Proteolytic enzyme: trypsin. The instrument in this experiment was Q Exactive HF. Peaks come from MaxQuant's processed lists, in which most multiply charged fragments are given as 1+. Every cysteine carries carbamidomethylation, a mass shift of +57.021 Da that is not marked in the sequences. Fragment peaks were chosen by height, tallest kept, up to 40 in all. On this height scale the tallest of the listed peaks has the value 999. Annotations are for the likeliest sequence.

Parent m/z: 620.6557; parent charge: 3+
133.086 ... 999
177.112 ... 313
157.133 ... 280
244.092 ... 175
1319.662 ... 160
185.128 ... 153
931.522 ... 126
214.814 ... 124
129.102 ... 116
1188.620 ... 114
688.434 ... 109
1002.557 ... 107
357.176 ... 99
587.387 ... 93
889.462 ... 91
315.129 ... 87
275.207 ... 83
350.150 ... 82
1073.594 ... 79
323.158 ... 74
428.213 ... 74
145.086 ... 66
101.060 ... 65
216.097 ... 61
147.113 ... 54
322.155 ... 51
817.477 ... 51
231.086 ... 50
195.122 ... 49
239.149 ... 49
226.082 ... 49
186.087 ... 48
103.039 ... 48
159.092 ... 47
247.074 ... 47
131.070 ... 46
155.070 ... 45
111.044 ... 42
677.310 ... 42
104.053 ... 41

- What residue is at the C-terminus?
  That is lysine (K).

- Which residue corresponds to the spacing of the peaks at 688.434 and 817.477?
  The step is 129.043; glutamate (E) has residue mass 129.043 and matches it.

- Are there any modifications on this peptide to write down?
  No, there is none to report.

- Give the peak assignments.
  147.113 [y1]; 275.207 [y2]; 587.387 [y6]; 688.434 [y7]; 817.477 [y8]; 931.522 [y9]; 1002.557 [y10]; 1073.594 [y11]; 1188.620 [y12]; 1319.662 [y13]; 185.128 [b2]; 428.213 [b4]; 129.102 [y1-18]; 157.133 [a2]; 315.129 [internal ANE]; 357.176 [internal NEI]; 104.053 [immonium M]

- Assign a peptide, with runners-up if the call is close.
  * LANEIMDAANETGAAIKK	99%